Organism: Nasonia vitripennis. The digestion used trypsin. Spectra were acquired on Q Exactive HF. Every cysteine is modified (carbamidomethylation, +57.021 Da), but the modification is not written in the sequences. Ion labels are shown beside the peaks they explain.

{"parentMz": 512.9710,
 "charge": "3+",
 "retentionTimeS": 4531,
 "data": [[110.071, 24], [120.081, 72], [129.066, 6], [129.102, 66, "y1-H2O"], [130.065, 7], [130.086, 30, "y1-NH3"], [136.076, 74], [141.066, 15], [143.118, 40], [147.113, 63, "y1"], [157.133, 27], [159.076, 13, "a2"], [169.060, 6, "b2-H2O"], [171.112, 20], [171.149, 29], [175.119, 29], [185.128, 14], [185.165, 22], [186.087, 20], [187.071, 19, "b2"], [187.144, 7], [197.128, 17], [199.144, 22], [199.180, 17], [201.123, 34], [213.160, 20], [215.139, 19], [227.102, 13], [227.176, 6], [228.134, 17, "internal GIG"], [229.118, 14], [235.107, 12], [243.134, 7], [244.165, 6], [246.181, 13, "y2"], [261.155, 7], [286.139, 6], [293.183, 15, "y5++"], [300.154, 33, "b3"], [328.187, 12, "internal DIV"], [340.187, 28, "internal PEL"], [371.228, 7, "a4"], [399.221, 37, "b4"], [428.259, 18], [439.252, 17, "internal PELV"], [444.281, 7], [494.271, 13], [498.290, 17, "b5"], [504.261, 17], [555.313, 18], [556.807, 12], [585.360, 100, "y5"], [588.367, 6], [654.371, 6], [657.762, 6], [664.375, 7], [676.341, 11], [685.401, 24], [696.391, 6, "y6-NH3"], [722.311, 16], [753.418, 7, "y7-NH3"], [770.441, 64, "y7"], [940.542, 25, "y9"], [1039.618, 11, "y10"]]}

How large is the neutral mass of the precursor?
Result 1535.891 Da; calc: (m/z − 1.00728) × 3.

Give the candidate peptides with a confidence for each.
ADIVVVGIGQPELVK [firm, 99%]

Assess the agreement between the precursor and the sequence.
The computed m/z is 512.9714; the error is therefore -0.7 ppm.

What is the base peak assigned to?
m/z 585.360 is identified as y5, representing the last 5 residues (PELVK), charge 1+.